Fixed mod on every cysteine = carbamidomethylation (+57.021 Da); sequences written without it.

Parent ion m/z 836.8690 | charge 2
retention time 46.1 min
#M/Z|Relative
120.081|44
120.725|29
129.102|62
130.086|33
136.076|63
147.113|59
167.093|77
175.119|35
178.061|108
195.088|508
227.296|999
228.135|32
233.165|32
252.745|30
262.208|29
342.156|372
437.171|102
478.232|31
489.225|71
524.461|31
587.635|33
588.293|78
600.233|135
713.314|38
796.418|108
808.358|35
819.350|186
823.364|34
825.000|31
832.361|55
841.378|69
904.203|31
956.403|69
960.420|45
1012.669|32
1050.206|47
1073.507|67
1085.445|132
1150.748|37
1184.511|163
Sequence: not identified

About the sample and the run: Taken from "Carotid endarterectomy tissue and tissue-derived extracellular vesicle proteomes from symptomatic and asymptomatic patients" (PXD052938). Biological source: Homo sapiens. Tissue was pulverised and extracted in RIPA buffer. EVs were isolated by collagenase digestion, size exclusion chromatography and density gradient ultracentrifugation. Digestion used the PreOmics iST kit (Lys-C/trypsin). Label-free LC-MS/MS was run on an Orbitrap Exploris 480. The digesting enzyme was trypsin. Note that the data were acquired on Orbitrap Exploris 480 with HCD fragmentation.